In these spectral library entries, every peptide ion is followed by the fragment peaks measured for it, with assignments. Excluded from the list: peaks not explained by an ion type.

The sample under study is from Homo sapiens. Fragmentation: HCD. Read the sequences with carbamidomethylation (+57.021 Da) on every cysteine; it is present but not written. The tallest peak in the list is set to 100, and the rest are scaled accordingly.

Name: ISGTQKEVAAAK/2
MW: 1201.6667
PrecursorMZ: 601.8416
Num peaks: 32
101.071 5 Q immonium
102.055 3 E immonium
129.102 69 y1-H2O+
130.086 25 y1-NH3+
147.113 49 y1+
159.077 4 int(GT)
173.129 13 a2+
200.140 6 y2-H2O+
201.124 19 b2+
218.149 30 y2+
240.135 13 b3-H2O+
257.161 4 int(QK)
289.188 18 y3+
360.227 16 y4+
459.295 4 y5+
492.783 11 y10-H2O++
493.272 4 b10++
501.782 46 y10++
536.293 14 y11-H2O++
545.300 100 y11++
588.340 19 y6+
592.840 27 precursor-H2O++
593.334 15 precursor-NH3++
716.430 19 y7+
744.395 10 b7+
843.451 10 b8+
844.487 18 y8+
914.499 10 b9+
985.531 16 b10+
1002.553 30 y10+
1056.572 5 b11+
1089.591 20 y11+
ID confidence: 99%

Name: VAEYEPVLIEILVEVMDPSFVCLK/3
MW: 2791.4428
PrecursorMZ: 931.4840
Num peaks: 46
197.128 6 int(PV)
201.087 4 int(AE)
201.123 6 int(VE-CO)
213.160 5 int(VL)
227.175 4 int(LI)
229.118 15 int(VE)
243.133 8 int(IE)
260.196 4 y2+
293.113 7 int(EY)
300.155 14 b3+
310.212 8 int(PVL)
332.160 3 int(PSF)
342.201 5 int(LVE)
356.217 7 int(LIE)
364.150 3 int(AEY)
420.227 27 y3+
423.296 5 int(PVLI)
425.728 6 y7++
431.228 5 int(PSFV)
435.224 3 a4+
455.286 4 int(VLIE)
463.218 6 b4+
469.302 4 int(LIEI)
493.193 7 int(AEYE)
519.296 13 y4+
552.341 14 int(PVLIE)
591.260 4 int(PSFVC)
592.261 13 b5+
665.425 13 int(PVLIEI)
666.359 4 y5+
704.343 4 int(PSFVCL)
753.394 7 y6+
788.383 8 b7+
850.447 100 y7+
901.465 21 b8+
965.474 37 y8+
1014.549 16 b9+
1096.514 45 y9+
1143.593 39 b10+
1195.583 24 y10+
1256.678 16 b11+
1306.622 3 y11-H2O+
1324.628 26 y11+
1369.756 6 b12+
1423.701 15 y12+
1536.770 6 y13+
ID confidence: 98%

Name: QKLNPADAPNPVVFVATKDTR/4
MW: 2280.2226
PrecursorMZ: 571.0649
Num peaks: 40
120.081 42 b2-H2O++
169.133 26 int(PV-CO)
175.119 17 y1+
184.108 15 int(NP-CO)
197.129 28 int(PV)
200.140 12 int(LN-CO)
212.103 63 int(NP)
228.135 10 int(LN)
240.134 16 b2-NH3+
276.167 84 y2+
284.124 22 int(PAD)
291.174 10 b5++
296.198 11 int(PVV)
375.201 19 b7-H2O++
384.205 17 b7++
391.194 11 y3+
408.226 12 int(PNPV)
411.570 11 y11+++
411.905 13 y11+++ iso1
467.262 21 b4-NH3+
481.938 19 y13+++
484.289 17 b4+
518.793 20 y9++
616.854 100 y11++
620.339 19 y5+
635.354 28 b6-NH3+
673.875 18 y12++
691.375 38 y6+
722.403 54 y13++
750.385 15 b7-NH3+
767.407 16 b7+
790.445 30 y7+
815.435 16 y15++
815.936 19 y15++ iso1
820.430 14 b8-H2O+
821.418 20 b8-NH3+
838.443 18 b8+
937.511 59 y8+
1036.581 43 y9+
1232.699 36 y11+
ID confidence: 99%

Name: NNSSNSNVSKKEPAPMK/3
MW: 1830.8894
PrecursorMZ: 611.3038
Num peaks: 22
129.102 57 y1-H2O+
130.086 8 y1-NH3+
147.113 19 y1+
184.072 33 int(NS-H2O)
201.098 7 a2+
202.082 7 int(NS)
212.067 38 b2-NH3+
229.093 49 b2+
375.206 42 y3+
543.295 38 y5+
605.623 19 precursor-NH3+++
658.353 13 y12++
672.328 8 y6+
706.857 14 y13-NH3++
715.381 27 y13++
715.879 29 y13++ iso1
758.892 63 y14++
793.392 7 y15-H2O++
793.892 13 y15-NH3++
802.411 100 y15++
859.421 15 y16++
1015.548 18 y9+
ID confidence: 99%